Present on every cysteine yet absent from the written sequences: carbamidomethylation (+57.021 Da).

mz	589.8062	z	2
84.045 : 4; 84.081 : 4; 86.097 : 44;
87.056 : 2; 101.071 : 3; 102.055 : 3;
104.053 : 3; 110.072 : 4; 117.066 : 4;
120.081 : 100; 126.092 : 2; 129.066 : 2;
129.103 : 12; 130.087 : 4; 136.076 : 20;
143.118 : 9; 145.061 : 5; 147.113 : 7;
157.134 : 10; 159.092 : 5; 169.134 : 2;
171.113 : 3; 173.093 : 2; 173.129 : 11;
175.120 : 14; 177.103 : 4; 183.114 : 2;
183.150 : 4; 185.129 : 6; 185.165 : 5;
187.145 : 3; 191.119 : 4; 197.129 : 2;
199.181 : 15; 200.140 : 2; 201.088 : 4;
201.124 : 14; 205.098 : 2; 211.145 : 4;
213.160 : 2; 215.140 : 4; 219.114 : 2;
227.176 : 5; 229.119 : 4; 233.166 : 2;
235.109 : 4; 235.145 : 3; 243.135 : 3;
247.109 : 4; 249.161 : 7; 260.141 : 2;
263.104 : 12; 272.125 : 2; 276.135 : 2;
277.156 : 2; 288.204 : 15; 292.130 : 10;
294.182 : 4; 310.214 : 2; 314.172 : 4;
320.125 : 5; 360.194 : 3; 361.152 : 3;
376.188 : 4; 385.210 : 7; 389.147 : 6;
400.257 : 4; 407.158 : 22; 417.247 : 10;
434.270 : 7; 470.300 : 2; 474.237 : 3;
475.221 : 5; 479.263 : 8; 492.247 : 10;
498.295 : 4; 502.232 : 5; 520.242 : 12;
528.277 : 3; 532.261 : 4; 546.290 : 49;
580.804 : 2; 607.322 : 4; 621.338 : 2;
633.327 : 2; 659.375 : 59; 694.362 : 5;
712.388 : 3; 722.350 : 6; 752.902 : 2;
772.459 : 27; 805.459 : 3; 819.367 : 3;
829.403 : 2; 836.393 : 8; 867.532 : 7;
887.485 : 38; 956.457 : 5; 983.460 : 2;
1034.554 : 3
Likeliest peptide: SGFDLIEEIR (near certain)
Modified residues: none
Monoisotopic mass: 1177.5979 Da
Mass error: -0.0 ppm
Share of listed intensity explained: 65%
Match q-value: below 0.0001
Observed mass: 1177.598 Da
Residues the ladder does not order: S1-G2
Annotated peaks: 175.120 -> y1, 288.204 -> y2, 417.247 -> y3, 546.290 -> y4, 659.375 -> y5, 772.459 -> y6, 887.485 -> y7, 1034.554 -> y8, 145.061 -> b2, 292.130 -> b3, 407.158 -> b4, 520.242 -> b5, 633.327 -> b6, 528.277 -> y4-H2O, 389.147 -> b4-H2O, 502.232 -> b5-H2O, 117.066 -> a2, 492.247 -> a5, 580.804 -> p-H2O²⁺, 177.103 -> internal-GF-CO, 199.181 -> internal-LI-CO, 201.124 -> internal-DL-CO, 205.098 -> internal-GF, 215.140 -> internal-IE-CO, 227.176 -> internal-LI, 229.119 -> internal-DL, 235.109 -> internal-FD-CO, 243.135 -> internal-IE, 263.104 -> internal-FD, 320.125 -> internal-GFD, 376.188 -> internal-FDL, 84.045 -> immonium E-H2O, 86.097 -> immonium L/I, 102.055 -> immonium E, 120.081 -> immonium F
Probable co-eluting peptide: LAAEIVDAFNDQGGAFK [z=3] - 147.113 -> y1, 185.129 -> b2, 294.182 -> y2, 385.210 -> b4, 479.263 -> y5, 498.295 -> b5, 607.322 -> y6, 712.388 -> b7, 722.350 -> y7, 836.393 -> y8, 983.460 -> y9

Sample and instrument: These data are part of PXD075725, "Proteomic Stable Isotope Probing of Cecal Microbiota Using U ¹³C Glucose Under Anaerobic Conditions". Conditions of this sample: organism: mouse cecal microbiota; treatment: 100% U-13C glucose labelling; medium: deoxygenated M9 medium with 0.3 g/L sodium thioglycolate; setting: anaerobic incubation. Digestion of the proteins employed trypsin. How were the spectra acquired? On Orbitrap Fusion Lumos, using HCD.